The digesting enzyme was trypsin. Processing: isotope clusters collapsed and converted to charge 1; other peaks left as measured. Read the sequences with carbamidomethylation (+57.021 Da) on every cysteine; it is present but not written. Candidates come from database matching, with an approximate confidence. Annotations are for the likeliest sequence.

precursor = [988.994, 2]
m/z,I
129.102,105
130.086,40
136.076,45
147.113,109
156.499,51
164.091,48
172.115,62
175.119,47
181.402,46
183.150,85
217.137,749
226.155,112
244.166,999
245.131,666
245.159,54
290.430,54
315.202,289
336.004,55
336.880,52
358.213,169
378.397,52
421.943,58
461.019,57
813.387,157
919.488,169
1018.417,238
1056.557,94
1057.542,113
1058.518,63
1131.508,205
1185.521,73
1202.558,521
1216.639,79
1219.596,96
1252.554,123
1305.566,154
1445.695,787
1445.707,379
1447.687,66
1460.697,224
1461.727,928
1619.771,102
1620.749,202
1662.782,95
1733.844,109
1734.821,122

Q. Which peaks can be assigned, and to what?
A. 147.113 is y(1) +K, 244.166 is y(2) +P, 315.202 is y(3) +A, 919.488 is y(8), 1056.557 is y(9) +H, 1219.596 is y(10) +Y, 1445.707 is y(12) +PE, 1619.771 is y(14) +SS, 245.131 is b(2) +ML, 358.213 is b(3) +L, 1662.782 is b(14), 129.102 is y(1)-H2O, 130.086 is y(1)-NH3, 226.155 is y(2)-H2O, 217.137 is a(2), 136.076 is Y immonium

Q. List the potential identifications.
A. MLLSSPEYHSFEQLAPK
P(correct): 99%

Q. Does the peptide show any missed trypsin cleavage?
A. None.

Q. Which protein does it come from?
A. peptidylprolyl isomerase (LOC113509019, A0A7E5X637, Trichoplusia ni), residues 77 to 93.

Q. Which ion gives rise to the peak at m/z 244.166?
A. The peak at m/z 244.166 is y(2): the last 2 residues (PK), charge 1+.

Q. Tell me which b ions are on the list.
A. b2, b3 and b14.